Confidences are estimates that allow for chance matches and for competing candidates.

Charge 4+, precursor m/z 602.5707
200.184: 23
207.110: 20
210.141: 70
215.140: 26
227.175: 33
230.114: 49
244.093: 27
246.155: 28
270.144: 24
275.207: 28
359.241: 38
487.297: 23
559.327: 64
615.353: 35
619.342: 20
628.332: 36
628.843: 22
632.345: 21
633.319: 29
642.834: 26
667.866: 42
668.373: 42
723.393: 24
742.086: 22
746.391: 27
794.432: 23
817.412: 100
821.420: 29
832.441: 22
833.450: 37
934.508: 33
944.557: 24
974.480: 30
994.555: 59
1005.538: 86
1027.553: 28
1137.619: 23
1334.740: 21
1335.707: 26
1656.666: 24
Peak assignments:
m/z 246.155: y_2 +AR
m/z 359.241: y_3 +I
m/z 487.297: y_4 +Q
m/z 615.353: y_5 +Q
m/z 817.412: y_7 +SD
m/z 1027.553: y_9 +PL
m/z 619.342: y_11^2+ +LP
m/z 633.319: b_10-18^2+
Peptide call: EKRYETLSYLPPLSDQQIAR - high, 90%
Mods: none; Calculated monoisotopic mass: 2406.2543 Da; Precursor error: -0.3 ppm; Share of listed intensity explained: 22%; Bonds covered: 7 of 19; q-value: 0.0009; Protein match: Ribulose bisphosphate carboxylase small subunit (cbbS, Q44178); Protein positions: 7-26; Order not fixed by the main ion series: E1-Y9, L10-P11, P12-L13, S14-D15, A19-R20

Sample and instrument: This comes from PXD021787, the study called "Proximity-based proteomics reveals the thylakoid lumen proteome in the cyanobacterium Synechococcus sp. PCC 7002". Species listed for the study: Synechococcus sp. and Picosynechococcus sp. PCC 7002. APEX2 proximity labelling was used to map the thylakoid lumen proteome of the cyanobacterium Synechococcus sp. PCC 7002. Biotinylated proteins from cells expressing lumen-targeted PsbU-APEX2 were compared with those from cells expressing cytoplasmic GFP-APEX2 (two independent samples each) by label-free proteomics. Experimental condition: strain: PCC 7002; material: cells; medium: A+ medium, 37 °C, continuous light; treatment: biotin-phenol 2.5 mM 30 min then H2O2 10 mM 1 min (APEX2 labelling); extract: streptavidin enrichment of biotinylated proteins, on-bead trypsin digest. Proteins were subjected to digestion with trypsin. MS/MS acquired on Q Exactive HF-X. The peak lists were processed by MaxQuant, which moves fragments of known charge to their 1+ m/z.